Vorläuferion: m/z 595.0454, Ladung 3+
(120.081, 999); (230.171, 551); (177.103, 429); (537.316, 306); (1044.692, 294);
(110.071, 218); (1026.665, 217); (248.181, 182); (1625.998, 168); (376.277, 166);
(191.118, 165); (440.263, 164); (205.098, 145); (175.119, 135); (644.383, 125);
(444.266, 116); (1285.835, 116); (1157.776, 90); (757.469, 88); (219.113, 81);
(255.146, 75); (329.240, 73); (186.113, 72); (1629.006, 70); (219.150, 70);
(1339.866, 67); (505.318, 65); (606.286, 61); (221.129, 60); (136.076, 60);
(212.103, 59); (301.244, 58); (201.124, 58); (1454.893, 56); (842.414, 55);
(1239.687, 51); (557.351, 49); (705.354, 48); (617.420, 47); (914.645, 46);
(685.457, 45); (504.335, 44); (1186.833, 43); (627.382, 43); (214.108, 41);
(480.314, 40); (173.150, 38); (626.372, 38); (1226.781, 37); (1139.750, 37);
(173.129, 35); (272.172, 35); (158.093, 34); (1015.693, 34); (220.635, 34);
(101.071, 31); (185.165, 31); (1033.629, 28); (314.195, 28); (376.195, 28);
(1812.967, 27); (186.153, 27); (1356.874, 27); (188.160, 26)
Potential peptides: {"[+229.1629]-VDLSLPNIGIK[+229.1629]R": "99%"}
Modifications: a TMT 6/10/11-plex tag on the N-terminus and a TMT 6/10/11-plex tag on K11 | Elemental formula: C75[13C]8H145N19[15N]2O21 | Mass error: +0.6 ppm | Intensity explained: 26% | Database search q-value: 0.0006 | Residues the ladder does not order: P6-K11
Matched peaks:
158.09	y1-NH3+
175.12	y1+
230.17	intact tag
301.24	a1+
329.24	b1+
444.27	b2+
505.32	y7-NH3++
557.35	b3+
626.37	b4-H2O+
644.38	b4+
685.46	y4-NH3+
757.47	b5+
1026.67	y7+
1139.75	y8+
1226.78	y9+
1339.87	y10+
1454.89	y11+

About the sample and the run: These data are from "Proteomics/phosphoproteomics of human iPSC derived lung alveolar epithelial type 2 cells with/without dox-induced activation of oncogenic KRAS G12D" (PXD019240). organism=Homo sapiens. Sample details: strain: iPSC line with NKX2-1 GFP and SFTPC tdTomato reporters; material: iPSC-derived alveolar epithelial type 2 cells; genotype: doxycycline-inducible KRAS G12D in AAVS1; extract: whole proteome; tmt mix: doxycycline vs vehicle. Protease used: trypsin. Mass spectrometer used: Q Exactive HF-X. Fragment peaks have been charge-reduced to 1+ wherever their charge could be determined.